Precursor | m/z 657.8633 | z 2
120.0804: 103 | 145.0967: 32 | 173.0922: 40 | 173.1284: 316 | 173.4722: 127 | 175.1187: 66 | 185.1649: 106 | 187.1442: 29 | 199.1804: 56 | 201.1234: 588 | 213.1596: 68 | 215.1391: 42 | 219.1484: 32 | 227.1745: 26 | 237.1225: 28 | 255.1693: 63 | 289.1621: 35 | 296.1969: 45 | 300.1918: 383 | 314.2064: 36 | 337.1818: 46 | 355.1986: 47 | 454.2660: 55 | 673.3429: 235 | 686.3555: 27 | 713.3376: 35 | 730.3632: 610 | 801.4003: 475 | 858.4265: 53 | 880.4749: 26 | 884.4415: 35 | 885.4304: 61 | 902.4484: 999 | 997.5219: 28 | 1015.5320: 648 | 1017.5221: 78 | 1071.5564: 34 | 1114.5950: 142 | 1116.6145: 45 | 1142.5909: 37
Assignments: 175.1187 y1, 289.1621 y2, 673.3429 y5, 730.3632 y6, 801.4003 y7, 902.4484 y8, 1015.5320 y9, 1114.5950 y10, 201.1234 b2, 300.1918 b3, 713.3376 y6-NH3, 884.4415 y8-H2O, 997.5219 y9-H2O, 173.1284 a2, 145.0967 internal TA-CO, 173.0922 internal TA, 185.1649 internal LV-CO, 187.1442 internal IT-CO, 213.1596 internal LV, 215.1391 internal IT, 296.1969 internal VIT-H2O, 314.2064 internal VIT
Interpretation: SLVITAGPWTNR (99%)
Modifications: none
Chemical formula: C59H95N17O17
Mass error: +2.2 ppm
Cleavages seen: 8 of 11
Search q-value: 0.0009
Source protein: Peroxisomal sarcosine oxidase (Pipox, Q9D826)
Protein positions: 197-208
Species: Mus musculus
Observed mass: 1313.712 Da
Specificity: one end was not made by the enzyme
Order not shown by the fragments: S1-L2, P8-T10

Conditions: The biological material was derived from Mus musculus. Recorded for this sample: material: liver tissue; health: normal tissue. For digestion, trypsin was used. The instrument was Orbitrap Fusion, and the fragmentation method was HCD.